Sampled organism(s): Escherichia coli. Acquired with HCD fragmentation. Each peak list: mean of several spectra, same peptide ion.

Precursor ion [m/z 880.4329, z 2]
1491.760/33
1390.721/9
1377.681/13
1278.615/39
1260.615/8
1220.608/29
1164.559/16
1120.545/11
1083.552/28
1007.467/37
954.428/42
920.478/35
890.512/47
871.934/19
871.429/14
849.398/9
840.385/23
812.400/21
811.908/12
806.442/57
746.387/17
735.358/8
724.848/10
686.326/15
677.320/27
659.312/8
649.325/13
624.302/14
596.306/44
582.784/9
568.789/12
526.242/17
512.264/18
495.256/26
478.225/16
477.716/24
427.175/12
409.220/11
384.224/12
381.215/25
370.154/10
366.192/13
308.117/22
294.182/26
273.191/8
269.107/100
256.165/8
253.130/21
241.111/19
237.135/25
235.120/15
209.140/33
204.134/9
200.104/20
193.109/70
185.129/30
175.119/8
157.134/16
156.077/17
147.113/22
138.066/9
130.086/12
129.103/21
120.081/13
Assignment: HMTGLHYNPITNSFK
Probability: 99%
Modifications: none | Monoisotopic mass: 1758.8512 Da | Share of listed intensity explained: 60% | Cleavages seen: 14 of 14 | Residues the ladder does not order: none
Fragment ions: 120.081 imm(F) | 129.103 y1-H2O | 130.086 y1-NH3 | 147.113 y1 | 241.111 a2 | 269.107 b2 | 294.182 y2 | 370.154 b3 | 381.215 y3 | 409.220 internal TGLH | 427.175 b4 | 477.716 b8²⁺ | 478.225 y4-NH3 | 495.256 y4 | 526.242 b9²⁺ | 582.784 b10²⁺ | 596.306 y5 | 624.302 b11-H2O²⁺ | 649.325 a6 | 659.312 b6-H2O | 677.320 b6 | 724.848 b13-H2O²⁺ | 746.387 y13²⁺ | 806.442 y7 | 811.908 y14²⁺ | 812.400 a7 | 840.385 b7 | 871.429 p-H2O²⁺ | 871.934 p-H2O²⁺ isotope | 920.478 y8 | 954.428 b8 | 1083.552 y9 | 1164.559 b10 | 1220.608 y10 | 1390.721 y12 | 1491.760 y13